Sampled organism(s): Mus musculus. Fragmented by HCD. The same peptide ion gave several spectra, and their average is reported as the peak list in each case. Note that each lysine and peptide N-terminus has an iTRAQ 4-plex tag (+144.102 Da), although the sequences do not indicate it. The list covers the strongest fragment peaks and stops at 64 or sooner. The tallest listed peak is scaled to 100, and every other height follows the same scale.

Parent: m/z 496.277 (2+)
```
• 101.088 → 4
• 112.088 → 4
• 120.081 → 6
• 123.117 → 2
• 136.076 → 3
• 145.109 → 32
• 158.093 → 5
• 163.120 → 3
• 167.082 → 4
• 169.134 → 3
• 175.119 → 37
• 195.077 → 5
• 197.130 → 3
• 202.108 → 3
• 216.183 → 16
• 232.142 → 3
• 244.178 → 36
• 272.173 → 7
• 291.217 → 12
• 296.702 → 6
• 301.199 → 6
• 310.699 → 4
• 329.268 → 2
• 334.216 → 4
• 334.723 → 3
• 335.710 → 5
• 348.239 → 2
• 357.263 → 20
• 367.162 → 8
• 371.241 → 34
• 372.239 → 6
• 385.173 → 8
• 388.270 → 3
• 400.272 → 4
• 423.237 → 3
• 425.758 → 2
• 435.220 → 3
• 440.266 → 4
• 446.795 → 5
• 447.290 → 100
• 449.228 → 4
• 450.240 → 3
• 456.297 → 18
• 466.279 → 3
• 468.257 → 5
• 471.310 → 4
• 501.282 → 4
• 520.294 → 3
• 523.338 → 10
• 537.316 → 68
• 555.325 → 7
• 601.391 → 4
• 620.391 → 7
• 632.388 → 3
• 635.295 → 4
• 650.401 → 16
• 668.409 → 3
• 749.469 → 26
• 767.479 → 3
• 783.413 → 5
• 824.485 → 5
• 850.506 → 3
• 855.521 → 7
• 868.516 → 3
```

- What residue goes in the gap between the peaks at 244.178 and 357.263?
  Peak-to-peak difference 113.085; matches leucine or isoleucine (L/I), residue mass 113.084.

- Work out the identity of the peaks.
  175.119 y1
371.241 y3
635.295 y5
244.178 b1
357.263 b2
158.093 y1-NH3
440.266 y4-H3PO4
537.316 y5-H3PO4
650.401 y6-H3PO4
523.338 b4-H3PO4
620.391 b5-H3PO4
216.183 a1
329.268 a2
447.290 p-H3PO4++
169.134 PV-CO internal
197.130 PV internal
112.088 imm. R-NH3
145.109 whole tag
372.239 y3 isotope

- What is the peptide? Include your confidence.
  VIPS(+79.97)PVR [near certain]

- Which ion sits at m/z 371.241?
  The ion y3 accounts for m/z 371.241: the last 3 residues (PVR), charge 1+.